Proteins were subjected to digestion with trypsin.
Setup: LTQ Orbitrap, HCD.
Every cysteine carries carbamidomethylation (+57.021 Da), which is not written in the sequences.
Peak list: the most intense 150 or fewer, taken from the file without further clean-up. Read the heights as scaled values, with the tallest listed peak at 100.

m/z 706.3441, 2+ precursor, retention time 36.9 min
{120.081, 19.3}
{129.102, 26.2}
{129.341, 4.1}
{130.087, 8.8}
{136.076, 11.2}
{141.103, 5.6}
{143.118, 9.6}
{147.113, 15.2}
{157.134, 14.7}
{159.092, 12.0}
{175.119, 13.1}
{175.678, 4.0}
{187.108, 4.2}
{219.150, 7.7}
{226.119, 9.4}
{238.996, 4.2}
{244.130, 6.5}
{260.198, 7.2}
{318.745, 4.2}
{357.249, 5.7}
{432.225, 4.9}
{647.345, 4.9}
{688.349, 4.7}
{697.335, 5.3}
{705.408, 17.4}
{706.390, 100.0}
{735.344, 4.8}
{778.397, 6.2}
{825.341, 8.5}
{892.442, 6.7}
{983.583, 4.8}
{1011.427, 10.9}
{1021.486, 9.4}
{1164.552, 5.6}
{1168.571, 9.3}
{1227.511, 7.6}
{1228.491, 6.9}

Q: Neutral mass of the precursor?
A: 1410.674 Da [(m/z − 1.00728) × 2].

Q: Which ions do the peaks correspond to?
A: 147.113 [y1]; 260.198 [y2]; 778.397 [y7]; 892.442 [y8]; 1021.486 [y9]; 244.130 [b2]; 129.102 [y1-H2O]; 130.087 [y1-NH3]; 226.119 [b2-H2O]; 697.335 [prec-H2O++]; 120.081 [F immonium]

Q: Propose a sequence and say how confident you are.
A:
1) DKFENMGAQMLK (confidence 0.99)

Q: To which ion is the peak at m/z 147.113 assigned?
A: m/z: 147.113 | Ion: y1 | Description: the last residue (K), charge 1+

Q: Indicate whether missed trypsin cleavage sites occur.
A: Cleavage was missed after K2, for a total of 1.

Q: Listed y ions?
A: y1, y2, y7, y8 and y9.

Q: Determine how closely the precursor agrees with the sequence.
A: Calc. m/z 706.3391, error +7.1 ppm.